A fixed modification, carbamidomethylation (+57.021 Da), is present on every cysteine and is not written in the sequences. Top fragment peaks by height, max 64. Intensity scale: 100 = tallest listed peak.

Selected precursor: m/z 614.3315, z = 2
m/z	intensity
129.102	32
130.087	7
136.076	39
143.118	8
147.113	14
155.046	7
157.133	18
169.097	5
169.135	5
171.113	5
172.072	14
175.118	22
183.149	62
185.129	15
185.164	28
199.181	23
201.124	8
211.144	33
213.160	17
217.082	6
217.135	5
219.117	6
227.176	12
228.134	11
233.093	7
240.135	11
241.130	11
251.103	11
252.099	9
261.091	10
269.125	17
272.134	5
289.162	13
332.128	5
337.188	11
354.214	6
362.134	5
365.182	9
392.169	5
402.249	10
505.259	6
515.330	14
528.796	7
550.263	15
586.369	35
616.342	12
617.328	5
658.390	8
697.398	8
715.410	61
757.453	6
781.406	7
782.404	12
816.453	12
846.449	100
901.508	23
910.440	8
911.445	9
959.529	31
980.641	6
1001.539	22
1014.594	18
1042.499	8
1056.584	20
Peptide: GNPLMEAILNR
Posterior probability: 0.99
Mods: none
Calculated mass: 1226.6441 Da
Precursor mass error: +3.5 ppm
Explained intensity: 40%
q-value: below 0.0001
Protein: UDP-N-acetylmuramate--L-alanyl-gamma-D-glutamyl-meso-2,6-diaminoheptandioate ligase (mpl, Q1LIU4)
Labelled peaks:
129.102	32	none
130.087	7	none
136.076	39	none
143.118	8	none
147.113	14	none
155.046	7	b2-NH3
157.133	18	none
169.097	5	none
169.135	5	none
171.113	5	none
172.072	14	b2
175.118	22	y1
183.149	62	none
185.129	15	none
185.164	28	none
199.181	23	none
201.124	8	none
211.144	33	none
213.160	17	none
217.082	6	none
217.135	5	none
219.117	6	none
227.176	12	none
228.134	11	none
233.093	7	none
240.135	11	none
241.130	11	a3
251.103	11	none
252.099	9	b3-NH3
261.091	10	none
269.125	17	b3
272.134	5	y2-NH3
289.162	13	y2
332.128	5	int(MEA)
337.188	11	none
354.214	6	none
362.134	5	none
365.182	9	b4-NH3
392.169	5	none
402.249	10	y3
505.259	6	none
515.330	14	y4
528.796	7	y9^2
550.263	15	none
586.369	35	y5
616.342	12	none
617.328	5	none
658.390	8	none
697.398	8	y6-H2O
715.410	61	y6
757.453	6	none
781.406	7	none
782.404	12	none
816.453	12	none
846.449	100	y7
901.508	23	none
910.440	8	none
911.445	9	none
959.529	31	y8
980.641	6	none
1001.539	22	none
1014.594	18	none
1042.499	8	none
1056.584	20	y9

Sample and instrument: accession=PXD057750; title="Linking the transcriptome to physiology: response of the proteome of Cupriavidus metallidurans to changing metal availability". Organism: Cupriavidus metallidurans CH34. The sample: medium: Tris-buffered mineral salt medium with sodium gluconate. Proteins were subjected to digestion with trypsin. How were the spectra acquired? On Orbitrap Exploris 480, using HCD.